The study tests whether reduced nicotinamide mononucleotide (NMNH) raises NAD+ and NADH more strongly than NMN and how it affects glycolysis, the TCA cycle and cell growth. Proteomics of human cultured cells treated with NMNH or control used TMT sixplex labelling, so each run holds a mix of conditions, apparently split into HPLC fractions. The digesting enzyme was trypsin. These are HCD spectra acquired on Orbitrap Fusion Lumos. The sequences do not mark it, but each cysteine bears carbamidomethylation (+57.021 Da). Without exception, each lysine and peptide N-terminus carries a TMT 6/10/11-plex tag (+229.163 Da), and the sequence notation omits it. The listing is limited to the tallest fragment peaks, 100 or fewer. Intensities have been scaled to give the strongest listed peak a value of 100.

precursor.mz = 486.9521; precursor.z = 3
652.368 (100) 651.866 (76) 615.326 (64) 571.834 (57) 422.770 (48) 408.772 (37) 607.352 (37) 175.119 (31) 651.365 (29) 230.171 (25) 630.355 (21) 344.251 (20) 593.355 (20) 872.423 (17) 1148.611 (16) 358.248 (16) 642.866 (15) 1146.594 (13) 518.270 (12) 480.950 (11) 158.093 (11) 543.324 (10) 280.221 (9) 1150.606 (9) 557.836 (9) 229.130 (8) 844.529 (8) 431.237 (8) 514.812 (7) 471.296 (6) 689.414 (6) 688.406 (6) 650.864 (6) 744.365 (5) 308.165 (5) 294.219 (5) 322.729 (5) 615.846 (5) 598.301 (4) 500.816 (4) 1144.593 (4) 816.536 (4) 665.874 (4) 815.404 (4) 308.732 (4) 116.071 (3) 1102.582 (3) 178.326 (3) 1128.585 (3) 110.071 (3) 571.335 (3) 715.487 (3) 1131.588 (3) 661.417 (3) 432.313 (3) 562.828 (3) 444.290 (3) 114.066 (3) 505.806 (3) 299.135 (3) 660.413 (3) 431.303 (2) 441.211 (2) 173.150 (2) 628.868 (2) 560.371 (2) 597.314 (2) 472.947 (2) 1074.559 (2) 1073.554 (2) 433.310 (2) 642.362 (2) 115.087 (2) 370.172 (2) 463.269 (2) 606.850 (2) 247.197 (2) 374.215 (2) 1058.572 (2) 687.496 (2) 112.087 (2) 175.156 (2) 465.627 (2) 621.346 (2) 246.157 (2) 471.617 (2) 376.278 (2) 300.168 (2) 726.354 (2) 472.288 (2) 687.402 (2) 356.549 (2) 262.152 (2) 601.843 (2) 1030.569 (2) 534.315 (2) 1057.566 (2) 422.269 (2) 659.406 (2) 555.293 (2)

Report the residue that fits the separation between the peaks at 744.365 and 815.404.
The gap comes to 71.039. The residue that fits is alanine (A), residue mass 71.037.

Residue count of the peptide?
11 residues.

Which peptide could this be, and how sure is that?
1) KGAEPSGGAAR (99%)

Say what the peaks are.
| m/z | ion |
|---|---|
| 175.119 | y1 |
| 246.157 | y2 |
| 374.215 | y4 |
| 431.237 | y5 |
| 518.270 | y6 |
| 615.326 | y7 |
| 308.165 | y7²⁺ |
| 744.365 | y8 |
| 815.404 | y9 |
| 872.423 | y10 |
| 294.219 | b1²⁺ |
| 322.729 | b2²⁺ |
| 715.487 | b3 |
| 358.248 | b3²⁺ |
| 844.529 | b4 |
| 422.770 | b4²⁺ |
| 471.296 | b5²⁺ |
| 514.812 | b6²⁺ |
| 543.324 | b7²⁺ |
| 571.834 | b8²⁺ |
| 607.352 | b9²⁺ |
| 642.866 | b10²⁺ |
| 158.093 | y1-NH3 |
| 229.130 | y2-NH3 |
| 300.168 | y3-NH3 |
| 597.314 | y7-H2O |
| 598.301 | y7-NH3 |
| 726.354 | y8-H2O |
| 505.806 | b6-H2O²⁺ |
| 534.315 | b7-H2O²⁺ |
| 562.828 | b8-H2O²⁺ |
| 687.496 | a3 |
| 816.536 | a4 |
| 480.950 | precursor-H2O³⁺ |
| 299.135 | int. PSGG |
| 370.172 | int. PSGGA |
| 441.211 | int. PSGGAA |
| 112.087 | Imm-R-NH3 |
| 230.171 | intact tag |

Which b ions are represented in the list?
b1, b2, b3, b4, b5, b6, b7, b8, b9 and b10.

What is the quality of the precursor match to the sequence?
The calculated value is m/z 486.9525, and the resulting error is -0.8 ppm.

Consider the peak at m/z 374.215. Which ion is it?
Peak m/z 374.215 -> y4: the last 4 residues (GAAR), charge 1+.

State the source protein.
Ubiquitin-conjugating enzyme E2 C (UBE2C, O00762), residues 18 to 28.